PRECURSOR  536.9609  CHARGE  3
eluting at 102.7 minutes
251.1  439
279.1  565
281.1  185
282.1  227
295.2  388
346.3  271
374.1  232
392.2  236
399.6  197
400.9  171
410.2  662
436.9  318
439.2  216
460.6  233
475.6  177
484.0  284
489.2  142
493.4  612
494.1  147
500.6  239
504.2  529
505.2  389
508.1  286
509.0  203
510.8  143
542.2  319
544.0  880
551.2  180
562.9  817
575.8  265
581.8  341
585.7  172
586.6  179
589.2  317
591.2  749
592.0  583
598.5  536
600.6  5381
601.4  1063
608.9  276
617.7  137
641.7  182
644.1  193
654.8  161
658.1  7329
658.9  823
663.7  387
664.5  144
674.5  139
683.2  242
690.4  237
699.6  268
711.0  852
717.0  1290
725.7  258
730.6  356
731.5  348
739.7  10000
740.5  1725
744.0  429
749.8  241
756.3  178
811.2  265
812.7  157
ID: KGMKLELSQAIDYI
Confidence: 99%
Modifications: none; Formula: C72H121N17O22S; Share of listed intensity explained: 54%; Backbone bonds with an ion: 4 of 13; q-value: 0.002; From protein: Elongation factor 2 (fusA, A0A558GC71); Protein's organism: Haloferax volcanii; Measured neutral mass: 1607.861 Da; Order not fixed by the main ion series: K1-A10
Annotation: b13++ 739.7 | b12++ 658.1 | b11++ 600.6 | b10++ 544.0 | y3 410.2 | y2 295.2

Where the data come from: This sample is of Haloferax volcanii origin. Sample details: material: cytoplasmic extract, nickel affinity eluate; extract: His6-tag co-affinity isolation, tryptic digest. Proteolysis: trypsin. Acquisition: CID on LTQ Orbitrap Velos. Low-resolution MS/MS; allow 0.5 m/z on fragment masses.